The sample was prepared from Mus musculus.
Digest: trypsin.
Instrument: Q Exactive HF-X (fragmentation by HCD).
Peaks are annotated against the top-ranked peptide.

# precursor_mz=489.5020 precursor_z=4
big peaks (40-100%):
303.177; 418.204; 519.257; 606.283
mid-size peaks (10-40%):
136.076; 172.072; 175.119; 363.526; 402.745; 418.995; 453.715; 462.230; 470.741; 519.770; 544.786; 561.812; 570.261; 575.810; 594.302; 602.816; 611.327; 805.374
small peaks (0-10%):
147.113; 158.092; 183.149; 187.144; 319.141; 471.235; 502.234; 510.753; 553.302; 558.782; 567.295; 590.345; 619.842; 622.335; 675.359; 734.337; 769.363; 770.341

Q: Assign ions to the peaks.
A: y1-NH3 at 158.092, b2 at 172.072, y1 at 175.119, y3 at 303.177, b3 at 319.141, y4 at 418.204, b8-NH3++ at 462.230, b8++ at 470.741, b9-NH3++ at 510.753, y5 at 519.257, b10-NH3++ at 567.295, b10++ at 575.810, b17+++ at 594.302, b11-NH3++ at 602.816, y6 at 606.283, b11++ at 611.327, b12++ at 675.359, y7 at 734.337, y8 at 805.374

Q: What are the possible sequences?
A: NGFTLHRNPIAQSTDGAR
Match confidence: 99%
Other candidates: none found

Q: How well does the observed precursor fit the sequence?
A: Error +1.0 ppm vs. calculated m/z 489.5015.

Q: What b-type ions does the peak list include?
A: b2, b3, b8, b10, b11, b12 and b17.

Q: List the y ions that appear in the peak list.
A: y1, y3, y4, y5, y6, y7 and y8.